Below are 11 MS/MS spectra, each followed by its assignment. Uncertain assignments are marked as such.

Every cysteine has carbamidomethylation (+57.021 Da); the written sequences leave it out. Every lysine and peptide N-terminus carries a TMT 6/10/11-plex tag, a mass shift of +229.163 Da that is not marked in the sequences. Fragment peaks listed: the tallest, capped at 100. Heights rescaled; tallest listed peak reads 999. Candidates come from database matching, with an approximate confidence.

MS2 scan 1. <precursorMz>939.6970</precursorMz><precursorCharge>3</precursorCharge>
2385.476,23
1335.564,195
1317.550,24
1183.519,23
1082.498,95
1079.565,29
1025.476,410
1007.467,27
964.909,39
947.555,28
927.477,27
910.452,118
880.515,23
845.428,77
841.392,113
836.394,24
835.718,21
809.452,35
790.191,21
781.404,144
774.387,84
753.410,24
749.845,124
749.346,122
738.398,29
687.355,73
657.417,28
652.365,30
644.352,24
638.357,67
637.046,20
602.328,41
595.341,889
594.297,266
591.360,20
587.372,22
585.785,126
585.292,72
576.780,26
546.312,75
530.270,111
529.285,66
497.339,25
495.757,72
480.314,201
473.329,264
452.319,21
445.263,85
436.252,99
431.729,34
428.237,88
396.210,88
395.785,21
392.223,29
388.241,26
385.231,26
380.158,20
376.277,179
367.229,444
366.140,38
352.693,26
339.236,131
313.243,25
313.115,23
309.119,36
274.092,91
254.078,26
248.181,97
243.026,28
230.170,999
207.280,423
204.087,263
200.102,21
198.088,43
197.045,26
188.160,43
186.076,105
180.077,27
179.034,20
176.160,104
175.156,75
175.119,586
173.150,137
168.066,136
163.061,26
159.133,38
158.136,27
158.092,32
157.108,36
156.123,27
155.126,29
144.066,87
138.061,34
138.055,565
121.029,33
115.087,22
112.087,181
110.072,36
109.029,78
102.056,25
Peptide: HLDGEEDGS[Phospho]S[Phospho]DQS[Phospho]QASGTTGGRR selected as M+1, 99%
Formula: C97[13C]4H166N34[15N]O53P3
Order not fixed by the main ion series: S9-S13, G17-T18, G21-R22
Fragment annotation:
102.056: immonium E
110.072: immonium H
112.087: immonium R-NH3
157.108: y1-H2O
158.092: y1-NH3
175.119: y1
200.102: int(QA)
230.170: cleaved tag
339.236: a1
352.693: y7²⁺
367.229: b1
388.241: y3
396.210: y8²⁺
428.237: y4-NH3
431.729: y9²⁺
445.263: y4
452.319: a2
480.314: b2
495.757: y10²⁺
529.285: y5-NH3
530.270: y11-H3PO4²⁺
546.312: y5
594.297: y12-H3PO4²⁺
595.341: b3
652.365: b4
687.355: y7-NH3
753.410: a5
774.387: y8-NH3
781.404: b5
845.428: y9-NH3
910.452: b6
1007.467: b7-H2O
1025.476: b7
1082.498: b8

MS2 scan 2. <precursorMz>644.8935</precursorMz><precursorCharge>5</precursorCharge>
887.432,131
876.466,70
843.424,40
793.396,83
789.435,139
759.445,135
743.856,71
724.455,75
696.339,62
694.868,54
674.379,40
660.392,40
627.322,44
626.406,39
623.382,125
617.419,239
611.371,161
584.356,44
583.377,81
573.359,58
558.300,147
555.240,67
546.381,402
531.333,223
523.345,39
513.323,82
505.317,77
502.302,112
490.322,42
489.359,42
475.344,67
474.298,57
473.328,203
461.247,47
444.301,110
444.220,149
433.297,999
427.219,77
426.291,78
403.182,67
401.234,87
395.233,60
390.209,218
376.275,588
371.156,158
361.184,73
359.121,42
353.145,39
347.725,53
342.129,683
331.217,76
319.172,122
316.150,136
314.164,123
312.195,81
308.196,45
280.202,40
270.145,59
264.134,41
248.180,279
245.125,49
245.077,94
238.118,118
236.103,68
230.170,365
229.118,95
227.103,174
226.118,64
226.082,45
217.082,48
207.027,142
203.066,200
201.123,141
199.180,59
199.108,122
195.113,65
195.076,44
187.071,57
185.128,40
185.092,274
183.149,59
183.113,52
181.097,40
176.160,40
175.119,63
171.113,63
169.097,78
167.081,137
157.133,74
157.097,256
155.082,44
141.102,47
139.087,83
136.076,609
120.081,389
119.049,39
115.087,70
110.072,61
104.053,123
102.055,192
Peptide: not identified

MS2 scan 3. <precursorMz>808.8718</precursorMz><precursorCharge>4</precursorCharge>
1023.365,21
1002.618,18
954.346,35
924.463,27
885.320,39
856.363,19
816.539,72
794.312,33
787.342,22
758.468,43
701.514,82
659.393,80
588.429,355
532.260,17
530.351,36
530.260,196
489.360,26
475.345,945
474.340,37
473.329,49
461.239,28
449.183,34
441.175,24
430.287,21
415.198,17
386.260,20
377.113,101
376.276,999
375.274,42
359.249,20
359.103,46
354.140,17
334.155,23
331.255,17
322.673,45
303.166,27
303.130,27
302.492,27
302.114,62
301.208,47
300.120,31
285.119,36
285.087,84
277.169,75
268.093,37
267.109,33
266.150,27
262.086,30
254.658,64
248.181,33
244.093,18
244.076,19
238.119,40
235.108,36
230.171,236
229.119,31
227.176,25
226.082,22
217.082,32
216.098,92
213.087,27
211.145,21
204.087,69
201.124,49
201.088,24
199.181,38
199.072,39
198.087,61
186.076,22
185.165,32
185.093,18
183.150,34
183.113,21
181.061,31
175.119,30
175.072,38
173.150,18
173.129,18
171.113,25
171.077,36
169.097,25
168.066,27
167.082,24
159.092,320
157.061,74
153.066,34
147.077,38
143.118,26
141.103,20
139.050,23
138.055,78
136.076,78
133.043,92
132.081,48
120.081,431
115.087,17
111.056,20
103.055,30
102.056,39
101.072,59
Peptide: unassigned

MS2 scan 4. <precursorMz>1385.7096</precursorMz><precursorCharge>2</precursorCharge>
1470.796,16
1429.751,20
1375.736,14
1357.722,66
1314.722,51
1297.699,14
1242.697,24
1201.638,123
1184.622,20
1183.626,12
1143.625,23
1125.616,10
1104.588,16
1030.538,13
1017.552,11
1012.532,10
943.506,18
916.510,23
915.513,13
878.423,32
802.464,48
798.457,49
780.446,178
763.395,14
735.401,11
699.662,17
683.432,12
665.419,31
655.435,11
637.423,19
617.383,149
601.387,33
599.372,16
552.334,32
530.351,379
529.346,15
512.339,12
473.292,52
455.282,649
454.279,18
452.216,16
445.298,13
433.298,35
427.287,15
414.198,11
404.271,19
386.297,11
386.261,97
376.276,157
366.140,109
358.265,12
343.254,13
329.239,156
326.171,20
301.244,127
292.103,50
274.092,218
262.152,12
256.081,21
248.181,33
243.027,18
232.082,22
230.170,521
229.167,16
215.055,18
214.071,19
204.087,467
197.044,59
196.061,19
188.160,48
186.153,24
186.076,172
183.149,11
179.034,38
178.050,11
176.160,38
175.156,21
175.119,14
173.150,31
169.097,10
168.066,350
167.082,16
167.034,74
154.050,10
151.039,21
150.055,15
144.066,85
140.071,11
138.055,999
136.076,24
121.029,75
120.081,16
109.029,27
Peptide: no peptide assigned

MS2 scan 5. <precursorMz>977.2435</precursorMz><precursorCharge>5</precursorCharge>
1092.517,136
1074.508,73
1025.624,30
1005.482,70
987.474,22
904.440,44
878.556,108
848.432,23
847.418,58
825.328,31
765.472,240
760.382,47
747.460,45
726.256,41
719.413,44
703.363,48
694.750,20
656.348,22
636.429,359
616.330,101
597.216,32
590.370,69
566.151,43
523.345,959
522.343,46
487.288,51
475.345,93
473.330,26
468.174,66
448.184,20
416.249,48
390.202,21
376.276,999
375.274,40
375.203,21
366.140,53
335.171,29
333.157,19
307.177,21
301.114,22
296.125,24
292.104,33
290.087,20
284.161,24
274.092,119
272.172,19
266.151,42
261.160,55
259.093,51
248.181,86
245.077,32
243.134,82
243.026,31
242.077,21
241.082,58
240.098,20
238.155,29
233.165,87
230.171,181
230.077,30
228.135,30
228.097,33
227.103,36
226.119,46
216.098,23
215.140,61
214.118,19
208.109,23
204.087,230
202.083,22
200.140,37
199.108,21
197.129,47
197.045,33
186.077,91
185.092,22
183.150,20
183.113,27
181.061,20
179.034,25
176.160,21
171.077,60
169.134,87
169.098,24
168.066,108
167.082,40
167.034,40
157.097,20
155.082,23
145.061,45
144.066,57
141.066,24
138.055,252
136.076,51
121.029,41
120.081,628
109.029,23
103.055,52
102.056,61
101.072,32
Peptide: unidentified

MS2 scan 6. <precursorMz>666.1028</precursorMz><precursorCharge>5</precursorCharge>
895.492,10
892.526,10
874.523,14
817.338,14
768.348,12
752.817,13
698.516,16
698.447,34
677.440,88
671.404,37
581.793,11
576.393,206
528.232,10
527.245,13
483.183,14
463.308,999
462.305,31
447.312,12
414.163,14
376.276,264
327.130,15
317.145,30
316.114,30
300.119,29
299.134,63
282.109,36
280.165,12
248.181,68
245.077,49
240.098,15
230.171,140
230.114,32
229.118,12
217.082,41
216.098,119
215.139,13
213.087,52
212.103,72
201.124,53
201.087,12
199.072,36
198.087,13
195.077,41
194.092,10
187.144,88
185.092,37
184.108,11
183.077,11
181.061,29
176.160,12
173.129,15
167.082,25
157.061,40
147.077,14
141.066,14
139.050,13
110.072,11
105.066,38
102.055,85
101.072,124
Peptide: no peptide assigned

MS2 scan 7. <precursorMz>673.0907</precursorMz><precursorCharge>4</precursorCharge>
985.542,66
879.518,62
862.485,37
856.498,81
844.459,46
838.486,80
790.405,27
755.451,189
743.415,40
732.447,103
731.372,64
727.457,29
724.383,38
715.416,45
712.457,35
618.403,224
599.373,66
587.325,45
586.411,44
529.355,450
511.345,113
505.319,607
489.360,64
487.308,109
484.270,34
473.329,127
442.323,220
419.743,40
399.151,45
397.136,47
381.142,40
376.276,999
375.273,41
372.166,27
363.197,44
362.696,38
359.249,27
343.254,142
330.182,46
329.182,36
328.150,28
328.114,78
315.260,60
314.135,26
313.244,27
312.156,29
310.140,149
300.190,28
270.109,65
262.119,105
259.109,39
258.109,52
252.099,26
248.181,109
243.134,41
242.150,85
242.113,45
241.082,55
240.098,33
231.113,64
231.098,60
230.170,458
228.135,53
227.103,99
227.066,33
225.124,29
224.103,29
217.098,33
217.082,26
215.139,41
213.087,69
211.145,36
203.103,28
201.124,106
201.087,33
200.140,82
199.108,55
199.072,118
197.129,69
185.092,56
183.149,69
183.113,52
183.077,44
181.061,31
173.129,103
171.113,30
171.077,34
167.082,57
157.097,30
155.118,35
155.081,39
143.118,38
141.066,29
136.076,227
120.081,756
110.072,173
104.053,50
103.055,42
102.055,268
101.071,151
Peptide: no reliable match

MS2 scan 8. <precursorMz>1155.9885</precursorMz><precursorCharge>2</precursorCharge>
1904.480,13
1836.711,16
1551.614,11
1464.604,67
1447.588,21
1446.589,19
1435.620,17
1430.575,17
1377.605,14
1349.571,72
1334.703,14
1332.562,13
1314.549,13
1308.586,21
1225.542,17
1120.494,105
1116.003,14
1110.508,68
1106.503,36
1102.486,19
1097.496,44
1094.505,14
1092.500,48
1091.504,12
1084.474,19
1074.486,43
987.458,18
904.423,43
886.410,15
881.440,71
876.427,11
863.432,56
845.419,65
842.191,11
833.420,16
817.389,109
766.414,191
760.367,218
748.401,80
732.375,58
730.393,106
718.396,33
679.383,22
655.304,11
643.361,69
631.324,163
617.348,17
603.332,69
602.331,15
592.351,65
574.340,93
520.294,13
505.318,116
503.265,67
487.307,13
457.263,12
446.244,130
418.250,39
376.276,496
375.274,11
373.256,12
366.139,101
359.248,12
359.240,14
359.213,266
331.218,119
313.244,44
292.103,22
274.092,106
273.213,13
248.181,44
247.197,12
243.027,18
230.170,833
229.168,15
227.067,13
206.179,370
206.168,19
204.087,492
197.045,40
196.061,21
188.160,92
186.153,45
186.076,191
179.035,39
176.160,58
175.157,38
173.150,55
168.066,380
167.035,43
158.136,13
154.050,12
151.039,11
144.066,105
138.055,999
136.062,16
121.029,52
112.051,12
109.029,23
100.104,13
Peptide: no confident match

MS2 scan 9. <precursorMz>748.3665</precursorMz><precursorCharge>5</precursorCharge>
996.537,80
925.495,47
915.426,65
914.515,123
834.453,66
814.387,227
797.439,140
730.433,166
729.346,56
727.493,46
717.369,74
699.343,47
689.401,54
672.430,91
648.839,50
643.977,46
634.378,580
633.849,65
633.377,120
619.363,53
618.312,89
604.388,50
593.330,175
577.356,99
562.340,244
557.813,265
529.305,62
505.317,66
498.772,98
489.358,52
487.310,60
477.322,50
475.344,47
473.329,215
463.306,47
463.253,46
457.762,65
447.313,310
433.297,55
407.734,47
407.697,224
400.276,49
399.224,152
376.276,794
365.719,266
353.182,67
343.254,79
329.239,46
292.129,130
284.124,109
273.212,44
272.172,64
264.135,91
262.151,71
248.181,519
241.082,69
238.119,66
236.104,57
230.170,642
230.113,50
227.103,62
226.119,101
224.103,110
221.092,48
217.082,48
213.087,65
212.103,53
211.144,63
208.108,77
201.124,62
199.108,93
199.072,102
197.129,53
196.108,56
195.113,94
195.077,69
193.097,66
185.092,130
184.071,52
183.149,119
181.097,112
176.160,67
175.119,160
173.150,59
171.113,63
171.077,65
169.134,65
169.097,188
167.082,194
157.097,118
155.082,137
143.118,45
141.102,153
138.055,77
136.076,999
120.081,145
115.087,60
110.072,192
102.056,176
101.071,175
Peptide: no reliable match

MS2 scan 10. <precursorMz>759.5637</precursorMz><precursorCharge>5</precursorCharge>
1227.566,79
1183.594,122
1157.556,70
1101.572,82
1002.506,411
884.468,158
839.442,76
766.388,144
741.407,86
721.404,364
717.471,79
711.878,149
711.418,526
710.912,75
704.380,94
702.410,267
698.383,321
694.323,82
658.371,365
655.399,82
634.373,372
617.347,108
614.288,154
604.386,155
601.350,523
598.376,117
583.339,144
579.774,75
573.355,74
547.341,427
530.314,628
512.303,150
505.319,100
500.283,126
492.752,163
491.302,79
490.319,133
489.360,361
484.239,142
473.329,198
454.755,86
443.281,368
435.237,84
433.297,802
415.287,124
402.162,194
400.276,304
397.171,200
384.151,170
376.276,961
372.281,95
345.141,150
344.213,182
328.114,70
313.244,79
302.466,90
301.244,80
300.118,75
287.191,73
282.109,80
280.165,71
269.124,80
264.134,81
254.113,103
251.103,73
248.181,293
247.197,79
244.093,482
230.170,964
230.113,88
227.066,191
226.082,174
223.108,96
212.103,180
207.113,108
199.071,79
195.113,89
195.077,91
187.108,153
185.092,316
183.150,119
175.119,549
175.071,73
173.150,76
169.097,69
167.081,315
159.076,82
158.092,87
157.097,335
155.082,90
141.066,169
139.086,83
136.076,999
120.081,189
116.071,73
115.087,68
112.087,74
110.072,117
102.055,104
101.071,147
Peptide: unknown

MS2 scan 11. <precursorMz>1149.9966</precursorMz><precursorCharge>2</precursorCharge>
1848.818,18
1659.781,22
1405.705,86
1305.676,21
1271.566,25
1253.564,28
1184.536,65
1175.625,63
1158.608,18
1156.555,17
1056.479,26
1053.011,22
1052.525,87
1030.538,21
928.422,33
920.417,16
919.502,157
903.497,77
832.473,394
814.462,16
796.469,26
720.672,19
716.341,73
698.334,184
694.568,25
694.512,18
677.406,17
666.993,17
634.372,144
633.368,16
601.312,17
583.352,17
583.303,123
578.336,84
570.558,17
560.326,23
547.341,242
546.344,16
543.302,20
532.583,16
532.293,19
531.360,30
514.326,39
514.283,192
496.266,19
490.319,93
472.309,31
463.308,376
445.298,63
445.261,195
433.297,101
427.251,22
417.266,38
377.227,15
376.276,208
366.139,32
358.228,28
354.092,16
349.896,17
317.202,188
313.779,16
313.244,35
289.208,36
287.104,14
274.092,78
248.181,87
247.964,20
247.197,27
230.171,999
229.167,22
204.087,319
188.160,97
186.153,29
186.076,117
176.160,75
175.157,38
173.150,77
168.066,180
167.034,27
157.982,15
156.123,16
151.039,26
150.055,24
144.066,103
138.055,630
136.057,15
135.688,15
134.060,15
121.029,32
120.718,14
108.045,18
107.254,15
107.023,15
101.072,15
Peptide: SQSS[Phospho]DT[Phospho]EQQSPTSGGGK, 85% or SQS[Phospho]SDT[Phospho]EQQSPTSGGGK, 10%
The site of the modification is ambiguous.
Formula: C80[13C]8H147N23[15N]2O42P2
Order not fixed by the main ion series: S4-E7, P11-T12
Fragment annotation (first sequence):
101.072: immonium Q
230.171: cleaved tag
289.208: a1
317.202: b1
376.276: y1
417.266: a2
427.251: b2-H2O
433.297: y2
445.261: b2
472.309: y3-H2O
490.319: y3
514.283: b3-H2O
532.293: b3
547.341: y4
601.312: b4-H3PO4
634.372: y5
716.341: b5-H3PO4
814.462: y7-H2O
832.473: y7
919.502: y8
1030.538: y9-NH3
1175.625: y10

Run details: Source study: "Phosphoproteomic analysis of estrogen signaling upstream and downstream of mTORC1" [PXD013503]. Sample source (organism): Homo sapiens. Spectra from Q Exactive.